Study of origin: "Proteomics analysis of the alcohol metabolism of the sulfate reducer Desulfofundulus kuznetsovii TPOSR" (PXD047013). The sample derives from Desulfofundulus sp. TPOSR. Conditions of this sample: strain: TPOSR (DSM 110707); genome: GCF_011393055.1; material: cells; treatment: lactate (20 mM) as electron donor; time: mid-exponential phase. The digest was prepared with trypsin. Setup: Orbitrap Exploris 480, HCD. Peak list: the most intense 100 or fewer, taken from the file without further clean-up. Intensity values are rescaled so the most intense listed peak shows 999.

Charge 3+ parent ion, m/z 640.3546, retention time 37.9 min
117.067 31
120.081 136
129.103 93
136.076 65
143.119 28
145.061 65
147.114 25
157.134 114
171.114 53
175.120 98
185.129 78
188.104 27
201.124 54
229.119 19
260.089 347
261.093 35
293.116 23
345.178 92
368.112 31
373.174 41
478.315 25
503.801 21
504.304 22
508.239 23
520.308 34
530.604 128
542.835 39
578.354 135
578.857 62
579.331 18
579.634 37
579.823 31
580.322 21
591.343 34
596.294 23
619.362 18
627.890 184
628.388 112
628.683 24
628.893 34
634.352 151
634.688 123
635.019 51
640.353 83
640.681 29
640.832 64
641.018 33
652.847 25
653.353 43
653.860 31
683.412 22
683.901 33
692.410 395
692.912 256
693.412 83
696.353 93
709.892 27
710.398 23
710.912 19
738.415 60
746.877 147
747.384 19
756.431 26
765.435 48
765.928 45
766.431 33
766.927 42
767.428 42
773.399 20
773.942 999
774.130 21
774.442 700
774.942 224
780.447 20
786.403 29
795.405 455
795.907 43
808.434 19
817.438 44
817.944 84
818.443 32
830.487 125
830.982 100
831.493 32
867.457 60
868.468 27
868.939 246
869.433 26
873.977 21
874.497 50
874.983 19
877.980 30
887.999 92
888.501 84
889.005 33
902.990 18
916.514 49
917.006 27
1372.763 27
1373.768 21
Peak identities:
y1+ +R	175.120
y8++	478.315
y9++ +E	542.835
y10++ +A	578.354
y11++ +V	627.890
y12++ +E	692.410
y13++ +Y	773.942
y14++ +I	830.487
y15++ +D	887.999
y16++ +G	916.514
b2+ +SG	145.061
b3+ +D	260.089
b4+ +I	373.174
b14++	773.399
y12-NH3++	683.901
y13-NH3++	765.435
a2+	117.067
a4+	345.178
parent-H2O+++	634.352
parent+++	640.353
int(VA-CO)	143.119
int(LA-CO)	157.134
int(VA)	171.114
int(LA)	185.129
int(DI-CO)	201.124
int(DI)	229.119
int(YE)	293.116
imm. Y	136.076
b3+ iso1	261.093
y10++ iso1	578.857
y11++ iso1	628.388
y11++ iso2	628.893
parent-H2O+++ iso1	634.688
parent-H2O+++ iso2	635.019
y12++ iso1	692.912
y12++ iso2	693.412
y13++ iso1	774.442
y13++ iso2	774.942
y14++ iso1	830.982
y15++ iso1	888.501
y15++ iso2	889.005
Candidate peptides:
1. SGDIYEVAEVVRNLAKR (very strong)
Modifications: none; Elemental formula: C83H139N25O27; Monoisotopic mass: 1918.0272 Da; Precursor error: +7.7 ppm; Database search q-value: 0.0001; Protein: Transcriptional regulator, CarD family (SAMN02745219_01603, A0A1M6G2L5); Protein positions: 97-113; Measured neutral mass: 1918.042 Da